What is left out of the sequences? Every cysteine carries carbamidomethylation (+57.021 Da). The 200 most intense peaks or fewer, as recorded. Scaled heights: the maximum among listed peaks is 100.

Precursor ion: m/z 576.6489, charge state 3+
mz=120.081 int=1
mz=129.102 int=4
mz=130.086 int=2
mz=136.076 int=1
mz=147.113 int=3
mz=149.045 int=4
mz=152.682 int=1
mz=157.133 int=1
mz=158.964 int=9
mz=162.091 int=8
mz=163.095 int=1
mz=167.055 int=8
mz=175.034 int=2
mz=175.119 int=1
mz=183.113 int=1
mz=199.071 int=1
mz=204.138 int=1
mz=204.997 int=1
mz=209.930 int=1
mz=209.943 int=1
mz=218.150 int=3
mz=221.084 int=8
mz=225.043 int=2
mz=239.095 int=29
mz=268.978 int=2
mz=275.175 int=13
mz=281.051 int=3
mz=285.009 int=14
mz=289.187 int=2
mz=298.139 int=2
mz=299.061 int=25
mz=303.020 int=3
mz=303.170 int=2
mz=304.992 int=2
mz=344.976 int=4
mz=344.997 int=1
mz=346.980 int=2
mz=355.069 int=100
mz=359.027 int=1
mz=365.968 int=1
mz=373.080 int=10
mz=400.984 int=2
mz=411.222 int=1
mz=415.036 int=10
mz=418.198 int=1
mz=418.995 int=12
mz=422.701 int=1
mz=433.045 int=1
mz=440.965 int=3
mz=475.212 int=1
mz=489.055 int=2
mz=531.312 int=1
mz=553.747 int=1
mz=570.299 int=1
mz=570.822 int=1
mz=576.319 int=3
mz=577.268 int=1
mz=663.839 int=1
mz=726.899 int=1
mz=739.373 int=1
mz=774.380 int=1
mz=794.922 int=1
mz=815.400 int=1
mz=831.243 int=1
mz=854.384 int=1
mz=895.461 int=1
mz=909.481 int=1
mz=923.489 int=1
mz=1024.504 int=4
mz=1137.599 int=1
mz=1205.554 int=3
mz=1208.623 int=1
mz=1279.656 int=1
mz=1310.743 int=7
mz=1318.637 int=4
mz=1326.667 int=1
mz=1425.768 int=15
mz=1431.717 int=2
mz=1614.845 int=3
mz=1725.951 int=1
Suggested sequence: [+26.0157]-IYDGIQRPLDEIAAK
Posterior probability: 0.30
Neutral mass: 1726.925 Da
Fragment assignments:
129.10  y1-H2O+
130.09  y1-NH3+
136.08  imm. Y
147.11  y1+
218.15  y2+
275.18  a2+
289.19  y3+
303.17  b2+
418.20  b3+
531.31  y5+
570.82  y10++
663.84  b11++
794.92  y14++
1310.74  y12+
1326.67  b11+
1425.77  y13+

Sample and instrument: organism=Nitrososphaera viennensis EN76. Membrane fractions were isolated by ultracentrifugation, solubilised with DDM and separated by 3-12% BN-PAGE or 15% SDS-Tricine-PAGE. Gel bands were reduced, alkylated and digested with trypsin, chymotrypsin or GluC, then desalted on C18 StageTips. Analysis by nanoLC-MS/MS on a Q Exactive HF-X with HCD. Recorded for this sample: strain: EN76; material: membrane fraction; medium: freshwater medium with ammonium chloride and pyruvate; setting: continuous bioreactor culture; extract: n-dodecyl-beta-D-maltoside solubilised membrane proteins, gel bands. Enzyme used for proteolysis: trypsin. Peaks come from MaxQuant's processed lists, in which most multiply charged fragments are given as 1+.